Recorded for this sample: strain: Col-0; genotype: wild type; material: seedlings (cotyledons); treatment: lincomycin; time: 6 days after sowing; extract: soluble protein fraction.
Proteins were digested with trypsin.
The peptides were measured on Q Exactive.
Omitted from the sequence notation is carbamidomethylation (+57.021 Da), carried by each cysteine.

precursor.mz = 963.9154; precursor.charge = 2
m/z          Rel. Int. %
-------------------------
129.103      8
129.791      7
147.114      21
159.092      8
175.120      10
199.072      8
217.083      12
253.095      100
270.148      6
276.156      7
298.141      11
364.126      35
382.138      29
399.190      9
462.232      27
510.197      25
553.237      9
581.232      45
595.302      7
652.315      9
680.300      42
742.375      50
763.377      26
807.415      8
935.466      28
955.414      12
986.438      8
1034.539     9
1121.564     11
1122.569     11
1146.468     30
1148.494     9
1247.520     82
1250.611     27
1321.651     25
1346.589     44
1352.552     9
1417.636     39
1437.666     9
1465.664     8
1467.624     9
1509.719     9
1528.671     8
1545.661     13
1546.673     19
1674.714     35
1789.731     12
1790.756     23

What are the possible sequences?
1) HDEQAVTCEDFFAAMR: 99%

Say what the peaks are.
y1 (175.120), b2 (253.095), b3-18 (364.126), b3 (382.138), b4 (510.197), a5 (553.237), b5 (581.232), y5 (595.302), b6 (680.300), y6 (742.375), parent-17^2 (955.414), y8 (986.438), y9 (1146.468), y10 (1247.520), y11 (1346.589), y12 (1417.636), y13-17 (1528.671), y13 (1545.661), y13 13C (1546.673), y14 (1674.714), y15 (1789.731)